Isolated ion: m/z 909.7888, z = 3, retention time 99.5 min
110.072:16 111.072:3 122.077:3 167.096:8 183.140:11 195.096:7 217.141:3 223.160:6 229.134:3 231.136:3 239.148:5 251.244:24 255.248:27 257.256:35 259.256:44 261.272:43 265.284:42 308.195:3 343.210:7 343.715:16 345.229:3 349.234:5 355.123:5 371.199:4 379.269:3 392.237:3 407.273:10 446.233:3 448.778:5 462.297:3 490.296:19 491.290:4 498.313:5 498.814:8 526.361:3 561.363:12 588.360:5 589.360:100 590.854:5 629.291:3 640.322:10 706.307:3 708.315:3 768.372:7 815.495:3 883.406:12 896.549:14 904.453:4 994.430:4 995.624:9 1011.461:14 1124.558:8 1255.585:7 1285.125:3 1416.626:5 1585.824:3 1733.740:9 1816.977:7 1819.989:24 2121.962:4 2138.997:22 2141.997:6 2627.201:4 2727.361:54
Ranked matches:
- (+304.21)-GQVPPLVTTDC(+57.02)MIQDQGHSSPR	0.99
Modifications: a TMTpro tag on the N-terminus and carbamidomethylation on C11
Monoisotopic mass: 2726.3441 Da
Error: +0.2 ppm
Explained intensity: 44%
Bonds covered: 12 of 21
Stretches of unproven order: G1-Q2, P4-L6, T8-D10, G17-H18, S19-R22
Assigned peaks: b3 at 589.360, p at 2727.361, y19 at 2138.997, b2 at 490.296, imm H at 110.072, y9 at 1011.461, b6 at 896.549, y8 at 883.406, a3 at 561.363, y6 at 640.322, b7 at 995.624, y10 at 1124.558, y7 at 768.372, y11 at 1255.585, y9-NH3 at 994.430, y19-NH3 at 2121.962, y4 at 446.233, a2 at 462.297, b12-H2O at 1585.824, internal PPL at 308.195, y12++ at 708.315

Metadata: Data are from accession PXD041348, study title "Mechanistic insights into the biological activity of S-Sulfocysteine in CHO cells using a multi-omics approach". Species of origin: Cricetulus griseus. Recorded for this sample: run type: fraction series; strain: CHO-K1 GS; material: cells; extract: tryptic peptides, high pH reversed-phase fraction; fraction: fraction 3. Protease used: trypsin. Which instrument? timsTOF Pro.